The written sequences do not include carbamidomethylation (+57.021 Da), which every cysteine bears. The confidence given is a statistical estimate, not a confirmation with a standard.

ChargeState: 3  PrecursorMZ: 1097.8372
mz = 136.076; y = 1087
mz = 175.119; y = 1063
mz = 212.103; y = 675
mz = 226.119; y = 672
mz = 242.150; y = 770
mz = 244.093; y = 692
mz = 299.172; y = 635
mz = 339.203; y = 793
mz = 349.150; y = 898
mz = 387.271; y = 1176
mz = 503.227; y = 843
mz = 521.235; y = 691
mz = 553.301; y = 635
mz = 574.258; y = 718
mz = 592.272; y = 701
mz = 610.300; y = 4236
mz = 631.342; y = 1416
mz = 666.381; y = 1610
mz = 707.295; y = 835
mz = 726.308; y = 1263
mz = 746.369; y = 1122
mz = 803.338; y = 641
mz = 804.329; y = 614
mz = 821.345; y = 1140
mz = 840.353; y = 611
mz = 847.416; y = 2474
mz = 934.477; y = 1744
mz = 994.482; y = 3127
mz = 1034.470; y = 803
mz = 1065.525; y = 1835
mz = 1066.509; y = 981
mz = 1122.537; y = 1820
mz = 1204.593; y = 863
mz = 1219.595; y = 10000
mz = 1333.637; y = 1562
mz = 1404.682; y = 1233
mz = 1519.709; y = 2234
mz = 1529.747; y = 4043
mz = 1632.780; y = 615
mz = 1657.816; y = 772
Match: GYQTAADNPDQAAQDLIDANPGAFTDEDLVR, very strong, 99%
PTMs: none
Formula: C139H211N39O54
Backbone bonds with an ion: 18 of 30
Residues the ladder does not order: G1-Q3, T4-A5, P9-L16, E27-D28, L29-V30
Explained peaks: 1219.595 = y(11); 610.300 = y(11)(2+); 994.482 = y(8); 847.416 = y(7); 1519.709 = y(14); 1065.525 = y(9); 1122.537 = y(10); 1333.637 = y(12); 631.342 = y(5); 1404.682 = y(13); 387.271 = y(3); 821.345 = b(8); 746.369 = y(6); 136.076 = imm. Y; 175.119 = y(1); 349.150 = b(3); 503.227 = b(5)-H2O; 707.295 = b(7); 574.258 = b(6)-H2O; 592.272 = b(6); 244.093 = int. DQ; 521.235 = b(5); 212.103 = int. NP; 226.119 = int. PGA; 803.338 = b(8)-H2O; 1632.780 = y(15)

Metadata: Proteins were proteolysed with trypsin. The instrument was Q Exactive, and the fragmentation method was HCD.